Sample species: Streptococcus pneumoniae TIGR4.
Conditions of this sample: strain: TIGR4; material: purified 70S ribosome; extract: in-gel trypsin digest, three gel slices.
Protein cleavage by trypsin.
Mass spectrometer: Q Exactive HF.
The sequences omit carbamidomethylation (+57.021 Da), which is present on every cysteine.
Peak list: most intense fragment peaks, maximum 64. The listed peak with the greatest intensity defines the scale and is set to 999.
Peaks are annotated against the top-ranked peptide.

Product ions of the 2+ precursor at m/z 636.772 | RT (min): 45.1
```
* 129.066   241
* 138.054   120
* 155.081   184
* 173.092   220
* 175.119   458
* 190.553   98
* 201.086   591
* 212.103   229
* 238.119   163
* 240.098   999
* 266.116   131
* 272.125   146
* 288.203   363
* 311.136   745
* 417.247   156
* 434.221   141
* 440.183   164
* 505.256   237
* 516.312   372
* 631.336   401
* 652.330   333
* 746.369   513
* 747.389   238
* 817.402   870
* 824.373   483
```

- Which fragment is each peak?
  175.119 y1 | 434.221 y3 | 505.256 y4 | 652.330 y5 | 824.373 y7

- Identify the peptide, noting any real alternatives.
  ETAM[Oxidation]GDFAQMR (prob. 0.99)
Looks chimeric with: QQAEADDVEIR, 2+, precursor 637.30. Ions: 288.203 y2 | 417.247 y3 | 516.312 y4 | 746.369 y6 | 817.402 y7